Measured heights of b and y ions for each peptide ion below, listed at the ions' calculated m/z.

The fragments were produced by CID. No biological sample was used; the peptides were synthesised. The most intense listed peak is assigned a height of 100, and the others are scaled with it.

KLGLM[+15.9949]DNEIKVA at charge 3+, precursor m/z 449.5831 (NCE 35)
189.12 (12) <y2>
215.65 (3) <y4++>
242.19 (16) <b2>
280.17 (18) <b5++>
299.21 (3) <b3>
317.22 (42) <y3>
337.20 (11) <y6++>
394.70 (41) <b7++>
412.29 (23) <b4>
430.30 (100) <y4>
459.22 (38) <b8++>
468.23 (8) <y8++>
515.77 (27) <b9++>
524.77 (3) <y9++>
553.28 (8) <y10++>
559.33 (47) <b5>
579.81 (82) <b10++>
609.82 (8) <y11++>
629.35 (83) <b11++>
673.39 (4) <y6>
674.35 (10) <b6>
788.41 (13) <y7>
917.44 (4) <b8>
1030.52 (9) <b9>

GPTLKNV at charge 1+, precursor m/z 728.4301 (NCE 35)
232.13 (2) <y2>
256.13 (19) <b3>
360.22 (36) <y3>
369.21 (75) <b4>
473.31 (22) <y4>
497.31 (100) <b5>
574.36 (6) <y5>
611.35 (95) <b6>
671.41 (3) <y6>

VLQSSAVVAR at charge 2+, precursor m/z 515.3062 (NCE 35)
175.12 (8) <y1>
213.16 (28) <b2>
246.16 (19) <y2>
341.22 (27) <b3>
345.22 (33) <y3>
409.23 (100) <y8++>
428.25 (13) <b4>
444.29 (33) <y4>
465.77 (20) <y9++>
586.32 (12) <b6>
602.36 (25) <y6>
685.39 (13) <b7>
689.39 (78) <y7>
784.46 (10) <b8>
817.45 (70) <y8>
855.49 (5) <b9>

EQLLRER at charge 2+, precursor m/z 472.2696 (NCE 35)
175.12 (29) <y1>
258.11 (7) <b2>
287.18 (3) <y4++>
304.16 (13) <y2>
343.72 (8) <y5++>
371.19 (3) <b3>
407.75 (100) <y6++>
460.26 (4) <y3>
573.35 (5) <y4>
640.38 (9) <b5>
686.43 (7) <y5>
769.42 (46) <b6>
814.49 (2) <y6>

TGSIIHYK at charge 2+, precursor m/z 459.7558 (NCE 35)
147.11 (6) <y1>
159.08 (20) <b2>
246.11 (22) <b3>
310.18 (53) <y2>
337.21 (4) <y5++>
359.19 (12) <b4>
380.72 (70) <y6++>
409.23 (46) <y7++>
447.24 (42) <y3>
472.28 (5) <b5>
560.32 (100) <y4>
609.34 (41) <b6>
673.40 (48) <y5>
760.44 (65) <y6>
772.40 (20) <b7>
817.46 (17) <y7>

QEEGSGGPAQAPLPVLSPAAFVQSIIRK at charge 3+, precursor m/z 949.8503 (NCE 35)
387.15 (1) <b3>
495.81 (2) <y8++>
531.20 (2) <b5>
615.37 (12) <y11++>
616.41 (5) <y5>
645.25 (2) <b7>
658.89 (12) <y12++>
715.43 (9) <y13++>
744.47 (4) <y6>
813.34 (44) <b9>
843.54 (4) <y7>
870.03 (3) <y16++>
918.56 (100) <y17++>
954.08 (4) <y18++>
990.61 (5) <y8>
1012.43 (4) <b11>
1018.11 (16) <y19++>
1053.63 (3) <y20++>
1061.65 (2) <y9>
1102.15 (42) <y21++>
1130.66 (19) <y22++>
1132.68 (2) <y10>
1159.17 (19) <y23++>
1202.69 (6) <y24++>
1222.57 (5) <b13>
1229.74 (21) <y11>
1231.20 (20) <y25++>
1295.72 (9) <y26++>
1316.77 (9) <y12>
1351.22 (2) <b27++>
1360.24 (1) <y27++>
1429.85 (3) <y13>
1625.97 (3) <y15>

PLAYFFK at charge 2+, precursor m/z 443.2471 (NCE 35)
147.11 (4) <y1>
211.14 (25) <b2>
282.18 (8) <b3>
294.18 (5) <y2>
592.31 (4) <b5>
604.31 (13) <y4>
675.35 (100) <y5>
739.38 (6) <b6>
788.43 (21) <y6>

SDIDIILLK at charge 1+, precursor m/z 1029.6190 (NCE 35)
316.15 (3) <b3>
373.28 (16) <y3>
431.18 (18) <b4>
486.36 (29) <y4>
544.26 (46) <b5>
599.45 (31) <y5>
657.35 (74) <b6>
714.48 (6) <y6>
770.43 (100) <b7>
827.56 (40) <y7>
883.51 (34) <b8>

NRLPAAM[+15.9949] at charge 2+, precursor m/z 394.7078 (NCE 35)
166.05 (62) <y1>
237.09 (39) <y2>
271.15 (21) <b2>
308.13 (5) <y3>
312.18 (4) <b6++>
337.69 (2) <y6++>
384.24 (71) <b3>
405.18 (59) <y4>
481.29 (7) <b4>
518.26 (30) <y5>
552.33 (47) <b5>
623.36 (100) <b6>

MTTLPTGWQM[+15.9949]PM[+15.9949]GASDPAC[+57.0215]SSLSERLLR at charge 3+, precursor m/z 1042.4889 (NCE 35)
447.23 (1) <b4>
610.82 (1) <y10++>
694.87 (20) <y12++>
752.38 (2) <y13++>
795.90 (3) <y14++>
831.42 (1) <y15++>
859.93 (2) <y16++>
888.43 (3) <b8>
933.45 (1) <y17++>
973.58 (2) <y8>
981.97 (13) <y18++>
1016.49 (2) <b9>
1055.49 (3) <y19++>
1119.52 (6) <y20++>
1163.52 (3) <b10>
1212.56 (5) <y21++>
1241.07 (7) <y22++>
1260.58 (2) <b11>
1291.68 (5) <y11>
1340.12 (100) <y24++>
1388.73 (5) <y12>
1396.66 (2) <y25++>
1407.61 (1) <b12>
1447.19 (8) <y26++>
1497.71 (2) <y27++>
1737.73 (1) <b16>

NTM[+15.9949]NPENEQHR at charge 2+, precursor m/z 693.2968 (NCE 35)
216.10 (3) <b2>
312.18 (12) <y2>
363.13 (8) <b3>
440.24 (12) <y3>
455.21 (6) <y7++>
477.18 (14) <b4>
512.23 (5) <y8++>
569.28 (17) <y4>
585.75 (25) <y9++>
606.24 (2) <b10++>
636.28 (23) <y10++>
812.36 (5) <y6>
817.31 (3) <b7>
909.42 (100) <y7>
946.36 (9) <b8>
1023.46 (37) <y8>
1074.42 (5) <b9>
1170.50 (6) <y9>
1211.47 (9) <b10>